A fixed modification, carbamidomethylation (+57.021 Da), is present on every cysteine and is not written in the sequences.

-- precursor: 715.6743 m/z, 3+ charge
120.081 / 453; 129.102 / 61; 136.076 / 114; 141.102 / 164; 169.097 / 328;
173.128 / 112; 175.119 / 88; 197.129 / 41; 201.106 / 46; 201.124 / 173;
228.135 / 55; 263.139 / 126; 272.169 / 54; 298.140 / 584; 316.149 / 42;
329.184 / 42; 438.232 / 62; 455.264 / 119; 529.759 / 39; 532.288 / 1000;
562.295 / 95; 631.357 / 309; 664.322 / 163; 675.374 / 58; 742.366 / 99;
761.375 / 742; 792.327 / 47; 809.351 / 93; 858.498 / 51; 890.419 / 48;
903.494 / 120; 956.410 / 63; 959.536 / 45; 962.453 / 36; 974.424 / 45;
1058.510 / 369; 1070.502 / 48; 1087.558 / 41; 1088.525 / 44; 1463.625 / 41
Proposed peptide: QATFEYSFIPAEPMGGRPF, probability 90%
Formula: C100H141N23O28S
Theoretical neutral mass: 2144.0037 Da
Share of listed intensity explained: 45%
Protein: Translocon-associated protein subunit alpha (SSR1, P43307)
Residues: 151-169
Species: Homo sapiens
Precursor neutral mass: 2144.001 Da
Residues whose order the peaks leave open: Q1-F8, P10-A11, M14-R17, P18-F19
Identified fragments: 120.081: immonium F, 136.076: immonium Y, 263.139: y2, 298.140: int. PAE, 529.759: y10²⁺, 664.322: y6, 761.375: y7, 809.351: b7-H2O, 890.419: y8, 956.410: b8-H2O, 974.424: b8, 1058.510: y10

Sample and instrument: Organism of origin: Homo sapiens. The method of fragmentation was HCD.